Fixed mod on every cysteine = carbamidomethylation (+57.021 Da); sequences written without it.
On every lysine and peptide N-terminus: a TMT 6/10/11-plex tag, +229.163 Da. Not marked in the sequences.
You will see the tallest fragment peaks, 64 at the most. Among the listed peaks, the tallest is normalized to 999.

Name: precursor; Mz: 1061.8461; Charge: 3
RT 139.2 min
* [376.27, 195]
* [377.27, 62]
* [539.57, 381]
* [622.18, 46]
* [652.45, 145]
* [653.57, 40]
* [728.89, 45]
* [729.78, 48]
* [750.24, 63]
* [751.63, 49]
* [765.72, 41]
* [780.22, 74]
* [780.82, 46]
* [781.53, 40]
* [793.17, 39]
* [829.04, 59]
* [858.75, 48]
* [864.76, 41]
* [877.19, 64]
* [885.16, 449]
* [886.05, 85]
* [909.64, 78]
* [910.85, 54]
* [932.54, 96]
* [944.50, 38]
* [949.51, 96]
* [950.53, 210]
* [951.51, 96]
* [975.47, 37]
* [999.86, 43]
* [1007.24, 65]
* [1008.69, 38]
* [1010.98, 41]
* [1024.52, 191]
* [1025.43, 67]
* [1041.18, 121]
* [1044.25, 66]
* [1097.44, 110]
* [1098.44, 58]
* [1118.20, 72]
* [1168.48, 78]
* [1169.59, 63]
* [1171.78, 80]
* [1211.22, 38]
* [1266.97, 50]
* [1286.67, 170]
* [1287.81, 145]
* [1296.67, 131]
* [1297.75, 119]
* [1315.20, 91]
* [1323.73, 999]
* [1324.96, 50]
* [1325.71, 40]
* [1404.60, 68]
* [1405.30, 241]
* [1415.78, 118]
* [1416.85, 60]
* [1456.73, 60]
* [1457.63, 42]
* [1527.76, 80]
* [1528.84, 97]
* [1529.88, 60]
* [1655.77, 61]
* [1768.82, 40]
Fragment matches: 376.27 is y1+; 539.57 is y2+; 652.45 is y3+; 653.57 is y3+ isotope; 829.04 is y11++; 864.76 is y12++; 885.16 is b13++; 909.64 is y5+; 932.54 is b6-H2O+; 944.50 is y13++; 949.51 is b14++; 950.53 is b6+; 951.51 is b6+ isotope; 1007.24 is b15++; 1008.69 is y14++; 1024.52 is y6+; 1025.43 is y6+ isotope; 1044.25 is y15++; 1097.44 is b7+; 1098.44 is b7+ isotope; 1168.48 is b8+; 1169.59 is b8+ isotope; 1171.78 is y7+; 1286.67 is y8+; 1287.81 is y8+ isotope; 1296.67 is b9+; 1297.75 is b9+ isotope; 1415.78 is y9+; 1416.85 is y9+ isotope; 1456.73 is b10+; 1457.63 is b10+ isotope; 1527.76 is b11+; 1528.84 is y10+; 1529.88 is y10+ isotope; 1655.77 is b12+; 1768.82 is b13+
Assignment: FMNQSIM(ox)AQCAQLEDFDEQLYK (prob. 99%)
Molecular formula: C133[13C]8H217N31[15N]2O44S3 | Monoisotopic mass: 3182.5128 Da | Error: +1.1 ppm | Intensity explained: 59% | Cleavages seen: 15 of 21 | From protein: serine--tRNA ligase (PAPYR_8621, A0ABQ8UAB9) | Residues: 229-250 | Cleavage: one end was not made by the enzyme

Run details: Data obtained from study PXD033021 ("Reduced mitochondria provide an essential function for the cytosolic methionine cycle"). The sample under study is from Paratrimastix pyriformis. Sample details: material: cells; tmt channels: differential centrifugation subcellular fractions (LOPIT). The sample was digested using trypsin. Acquisition details: instrument Orbitrap Fusion, fragmentation CID. Fragment masses are of low resolution, good to about 0.5 m/z.